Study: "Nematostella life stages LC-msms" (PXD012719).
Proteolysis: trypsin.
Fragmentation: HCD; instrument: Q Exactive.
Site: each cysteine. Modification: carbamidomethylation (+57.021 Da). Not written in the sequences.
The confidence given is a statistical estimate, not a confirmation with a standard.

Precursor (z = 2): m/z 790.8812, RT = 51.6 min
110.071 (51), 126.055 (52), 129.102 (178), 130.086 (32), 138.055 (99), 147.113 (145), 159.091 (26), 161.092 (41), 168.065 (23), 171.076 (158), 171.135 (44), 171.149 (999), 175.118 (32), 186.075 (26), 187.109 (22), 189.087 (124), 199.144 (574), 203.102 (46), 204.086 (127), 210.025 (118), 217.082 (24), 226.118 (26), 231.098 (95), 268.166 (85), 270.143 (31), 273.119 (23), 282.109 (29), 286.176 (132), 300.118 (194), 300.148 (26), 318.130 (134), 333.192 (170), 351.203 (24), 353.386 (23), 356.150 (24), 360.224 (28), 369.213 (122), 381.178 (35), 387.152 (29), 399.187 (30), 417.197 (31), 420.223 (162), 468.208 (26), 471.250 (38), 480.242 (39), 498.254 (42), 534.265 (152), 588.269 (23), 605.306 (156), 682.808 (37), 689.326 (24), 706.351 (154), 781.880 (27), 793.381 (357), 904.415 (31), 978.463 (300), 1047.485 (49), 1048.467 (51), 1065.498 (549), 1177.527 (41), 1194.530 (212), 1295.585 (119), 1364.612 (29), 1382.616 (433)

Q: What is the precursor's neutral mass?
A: Applying (m/z − 1.00728) × 2 yields 1579.748 Da.

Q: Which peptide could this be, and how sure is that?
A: VVSTESGQSTANSWK
How sure: very strong, 99%

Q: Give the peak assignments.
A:
y1-H2O 129.10
y1-NH3 130.09
y1 147.11
imm(W) 159.09
int. ST-CO 161.09
int. ST-H2O 171.08
a2 171.15
int. VS 187.11
int. ST 189.09
b2 199.14
int. TE-CO 203.10
int. ES 217.08
int. TE 231.10
b3-H2O 268.17
int. SGQ 273.12
b3 286.18
int. STE-H2O 300.12
int. STE 318.13
y2 333.19
b4-H2O 369.21
int. VSTE 417.20
y3 420.22
b5-H2O 498.25
y4 534.27
y5 605.31
y13-H2O^2 682.81
y6-NH3 689.33
y6 706.35
precursor-H2O^2 781.88
y7 793.38
y8-NH3 904.42
y9 978.46
b11 1047.49
y10-NH3 1048.47
y10 1065.50
y11 1194.53
y12 1295.59
y13-H2O 1364.61
y13 1382.62